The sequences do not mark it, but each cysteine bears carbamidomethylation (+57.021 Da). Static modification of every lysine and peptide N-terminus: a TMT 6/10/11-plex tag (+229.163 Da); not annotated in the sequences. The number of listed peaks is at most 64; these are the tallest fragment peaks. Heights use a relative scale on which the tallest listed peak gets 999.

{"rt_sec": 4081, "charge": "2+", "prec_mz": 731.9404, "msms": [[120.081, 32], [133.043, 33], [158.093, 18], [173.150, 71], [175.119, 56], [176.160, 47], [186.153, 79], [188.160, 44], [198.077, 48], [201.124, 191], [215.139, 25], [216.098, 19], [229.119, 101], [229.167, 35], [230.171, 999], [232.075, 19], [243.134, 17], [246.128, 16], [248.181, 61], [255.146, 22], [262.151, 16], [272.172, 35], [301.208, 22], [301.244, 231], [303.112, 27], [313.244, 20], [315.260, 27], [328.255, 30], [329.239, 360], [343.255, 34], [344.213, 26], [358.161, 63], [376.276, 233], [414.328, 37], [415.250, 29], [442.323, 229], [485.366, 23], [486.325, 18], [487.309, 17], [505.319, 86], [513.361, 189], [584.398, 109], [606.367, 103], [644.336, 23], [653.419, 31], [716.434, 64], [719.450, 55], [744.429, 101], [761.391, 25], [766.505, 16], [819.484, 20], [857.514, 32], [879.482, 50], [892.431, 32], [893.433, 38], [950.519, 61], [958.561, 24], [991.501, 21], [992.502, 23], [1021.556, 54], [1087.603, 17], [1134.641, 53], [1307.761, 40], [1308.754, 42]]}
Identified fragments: 376.276 y1 +K; 505.319 y2 +E; 606.367 y3 +T; 719.450 y4 +L; 879.482 y5 +C; 950.519 y6 +A; 1021.556 y7 +A; 1134.641 y8 +L; 329.239 b1 +V; 442.323 b2 +L; 513.361 b3 +A; 584.398 b4 +A; 744.429 b5 +C; 857.514 b6 +L; 958.561 b7 +T; 1087.603 b8 +E; 487.309 y2-H2O; 301.244 a1; 414.328 a2; 485.366 a3; 716.434 a5; 215.139 int. LT; 232.075 int. AC; 303.112 int. AAC; 133.043 imm(C(cam)); 230.171 cleaved tag
Sequences that fit:
* VLAACLTEK (confidence 99%)
Modifications: only the fixed ones
Elemental formula: C59[13C]8H117N13[15N]2O18S
Calculated mass: 1461.8631 Da
Precursor mass error: +2.2 ppm
Backbone bonds with an ion: 8 of 8
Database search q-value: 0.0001
Order not shown by the fragments: none

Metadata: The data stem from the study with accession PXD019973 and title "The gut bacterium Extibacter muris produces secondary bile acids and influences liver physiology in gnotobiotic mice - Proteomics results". The sample material stems from Mus musculus. Sample conditions: material: liver. The proteins had been digested by trypsin. Analysis was carried out on Q Exactive HF.